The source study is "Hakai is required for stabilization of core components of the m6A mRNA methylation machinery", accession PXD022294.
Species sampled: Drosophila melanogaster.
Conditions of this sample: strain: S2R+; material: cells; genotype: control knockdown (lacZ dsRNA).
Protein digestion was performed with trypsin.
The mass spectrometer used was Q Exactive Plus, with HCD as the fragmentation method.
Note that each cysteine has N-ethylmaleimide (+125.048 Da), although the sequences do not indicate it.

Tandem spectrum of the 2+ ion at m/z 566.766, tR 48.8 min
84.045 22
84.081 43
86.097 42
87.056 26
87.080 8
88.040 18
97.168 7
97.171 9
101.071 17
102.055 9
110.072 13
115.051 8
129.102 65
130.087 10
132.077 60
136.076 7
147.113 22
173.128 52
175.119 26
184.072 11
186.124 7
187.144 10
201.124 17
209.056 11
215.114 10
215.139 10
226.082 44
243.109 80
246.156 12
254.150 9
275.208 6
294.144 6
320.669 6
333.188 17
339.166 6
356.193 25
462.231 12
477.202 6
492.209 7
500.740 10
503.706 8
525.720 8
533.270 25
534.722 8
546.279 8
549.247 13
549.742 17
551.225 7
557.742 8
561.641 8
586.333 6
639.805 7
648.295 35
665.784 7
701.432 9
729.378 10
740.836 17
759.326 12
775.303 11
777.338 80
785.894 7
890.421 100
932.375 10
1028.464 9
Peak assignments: {"y1+": 175.119, "y2+": 246.156, "y3+": 333.188, "y4+": 462.231, "y5+": 533.270, "y6+": 648.295, "y7+": 777.338, "y8+": 890.421, "b2+": 243.109, "b3+": 356.193, "y7-H2O+": 759.326, "y9-H2O++": 500.740, "b2-NH3+": 226.082, "b3-NH3+": 339.166, "a1+": 87.056, "a2+": 215.114, "imm(E-H2O)": 84.045, "imm(L/I)": 86.097, "imm(D)": 88.040, "imm(Q)": 101.071, "imm(E)": 102.055}
Match: NQLEDAESAR, 0.99
Mods: none
Molecular formula: C44H73N15O20
Calculated mass: 1131.5156 Da
Explained intensity: 52%
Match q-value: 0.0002
Source protein: Myosin heavy chain-like, isoform B (Mhcl, Q8INC3)
Position in protein: 1827-1836
Species: Drosophila melanogaster
Order not fixed by the main ion series: N1-Q2